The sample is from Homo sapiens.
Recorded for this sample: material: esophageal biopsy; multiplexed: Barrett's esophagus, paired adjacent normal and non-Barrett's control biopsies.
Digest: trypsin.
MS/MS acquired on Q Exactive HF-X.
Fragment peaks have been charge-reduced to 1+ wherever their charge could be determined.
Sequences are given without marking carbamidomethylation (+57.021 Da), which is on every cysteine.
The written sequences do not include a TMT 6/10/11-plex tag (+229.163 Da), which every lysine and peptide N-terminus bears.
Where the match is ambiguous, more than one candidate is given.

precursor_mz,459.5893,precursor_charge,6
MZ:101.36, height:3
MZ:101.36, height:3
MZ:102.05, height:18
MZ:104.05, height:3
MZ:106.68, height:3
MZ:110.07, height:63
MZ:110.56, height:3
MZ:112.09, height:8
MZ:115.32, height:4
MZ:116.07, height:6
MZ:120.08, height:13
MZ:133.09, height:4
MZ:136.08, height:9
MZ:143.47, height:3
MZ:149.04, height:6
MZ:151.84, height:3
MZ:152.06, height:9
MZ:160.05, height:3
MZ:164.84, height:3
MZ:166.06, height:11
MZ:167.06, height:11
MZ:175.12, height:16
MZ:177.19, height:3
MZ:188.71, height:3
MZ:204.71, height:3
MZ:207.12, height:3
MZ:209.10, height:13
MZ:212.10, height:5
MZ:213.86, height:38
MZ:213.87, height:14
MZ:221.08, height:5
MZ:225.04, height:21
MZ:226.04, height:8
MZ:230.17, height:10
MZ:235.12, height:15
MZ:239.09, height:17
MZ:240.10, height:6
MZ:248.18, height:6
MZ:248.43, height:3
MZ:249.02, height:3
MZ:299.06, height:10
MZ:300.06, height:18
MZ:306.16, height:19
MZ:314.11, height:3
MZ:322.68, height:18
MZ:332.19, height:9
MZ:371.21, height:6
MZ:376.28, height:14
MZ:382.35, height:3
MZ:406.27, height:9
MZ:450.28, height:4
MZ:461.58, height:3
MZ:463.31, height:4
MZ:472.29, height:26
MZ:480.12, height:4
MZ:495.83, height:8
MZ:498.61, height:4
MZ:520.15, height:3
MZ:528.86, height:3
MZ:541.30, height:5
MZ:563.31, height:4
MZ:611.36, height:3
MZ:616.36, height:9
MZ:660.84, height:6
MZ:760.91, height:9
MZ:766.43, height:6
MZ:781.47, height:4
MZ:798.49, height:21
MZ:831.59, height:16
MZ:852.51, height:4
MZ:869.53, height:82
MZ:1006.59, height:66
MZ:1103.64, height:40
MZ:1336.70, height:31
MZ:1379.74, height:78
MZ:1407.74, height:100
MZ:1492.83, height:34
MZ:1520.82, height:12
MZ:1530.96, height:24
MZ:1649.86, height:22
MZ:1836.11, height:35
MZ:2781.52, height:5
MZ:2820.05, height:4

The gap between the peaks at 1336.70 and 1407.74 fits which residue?
Measured gap 71.04 versus residue mass 71.04: a match to alanine (A).

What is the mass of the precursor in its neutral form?
Using (m/z − 1.00728) × 6, the mass is 2751.492 Da.

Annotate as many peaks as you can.
immonium E at 102.05, immonium M at 104.05, immonium H at 110.07, immonium R-NH3 at 112.09, y1 at 175.12, PH-CO internal at 207.12, HA internal at 209.10, PGG internal at 212.10, cleaved tag at 230.17, PH internal at 235.12, b3 2+ at 322.68, b6 3+ at 332.19, b4 2+ at 371.21, y4 at 472.29, b7 2+ at 563.31, y5-NH3 at 611.36, a3 at 616.36, b12 2+ at 760.91, y7-NH3 at 781.47, y7 at 798.49, y8-NH3 at 852.51, y8 at 869.53, y9 at 1006.59, y10 at 1103.64, b10 at 1336.70, a11 at 1379.74, b11 at 1407.74, a12 at 1492.83, b12 at 1520.82, b13 at 1649.86

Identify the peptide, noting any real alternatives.
REEPPRMPGGALEPHAGLRPLSR (secure, 99%)

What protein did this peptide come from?
Protein FAM83H (FAM83H, Q6ZRV2), residues 356 to 378.

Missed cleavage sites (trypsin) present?
Yes, 2; the enzyme did not cut after R1 and R6.